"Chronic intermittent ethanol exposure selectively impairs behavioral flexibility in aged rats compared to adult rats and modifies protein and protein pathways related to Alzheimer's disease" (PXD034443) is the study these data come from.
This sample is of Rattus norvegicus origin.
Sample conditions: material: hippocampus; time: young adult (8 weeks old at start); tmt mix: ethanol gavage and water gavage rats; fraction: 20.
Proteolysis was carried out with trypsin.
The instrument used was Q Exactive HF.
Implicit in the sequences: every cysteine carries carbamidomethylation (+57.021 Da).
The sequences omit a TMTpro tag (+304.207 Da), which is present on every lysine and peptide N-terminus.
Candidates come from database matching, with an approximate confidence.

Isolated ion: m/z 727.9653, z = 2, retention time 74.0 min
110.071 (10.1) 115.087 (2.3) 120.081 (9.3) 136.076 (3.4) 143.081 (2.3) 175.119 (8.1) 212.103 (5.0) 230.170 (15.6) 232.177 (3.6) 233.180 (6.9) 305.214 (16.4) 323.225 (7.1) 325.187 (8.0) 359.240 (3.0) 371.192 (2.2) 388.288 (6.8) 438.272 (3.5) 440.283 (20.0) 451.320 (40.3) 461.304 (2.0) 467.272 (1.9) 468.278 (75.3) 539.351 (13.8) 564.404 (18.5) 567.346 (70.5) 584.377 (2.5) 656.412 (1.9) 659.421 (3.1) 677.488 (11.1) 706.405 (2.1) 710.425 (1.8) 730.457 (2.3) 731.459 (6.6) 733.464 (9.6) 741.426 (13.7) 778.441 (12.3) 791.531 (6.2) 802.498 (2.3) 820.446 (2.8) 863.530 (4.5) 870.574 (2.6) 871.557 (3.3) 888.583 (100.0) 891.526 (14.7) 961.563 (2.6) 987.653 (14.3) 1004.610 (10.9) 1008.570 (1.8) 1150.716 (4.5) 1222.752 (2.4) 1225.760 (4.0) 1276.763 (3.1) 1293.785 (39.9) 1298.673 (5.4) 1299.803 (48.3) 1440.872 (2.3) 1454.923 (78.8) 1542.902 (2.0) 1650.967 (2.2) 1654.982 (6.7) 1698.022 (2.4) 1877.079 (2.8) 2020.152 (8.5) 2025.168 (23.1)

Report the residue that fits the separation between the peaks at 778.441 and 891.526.
It works out to 113.085, which fits leucine or isoleucine (L/I) (residue mass 113.084).

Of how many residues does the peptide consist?
7 residues in total.

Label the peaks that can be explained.
* 451.320 = y1
* 564.404 = y2
* 677.488 = y3
* 791.531 = y4
* 888.583 = y5
* 987.653 = y6
* 468.278 = b1
* 567.346 = b2
* 778.441 = b4
* 891.526 = b5
* 1004.610 = b6
* 871.557 = y5-NH3
* 440.283 = a1
* 539.351 = a2
* 863.530 = a5
* 1454.923 = precursor
* 212.103 = internal PN
* 325.187 = internal PNL
* 438.272 = internal PNLL
* 136.076 = immonium Y
* 305.214 = cleaved tag

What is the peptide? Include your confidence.
1. YVPNLLK: 99%

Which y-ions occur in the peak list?
y1, y2, y3, y4, y5 and y6.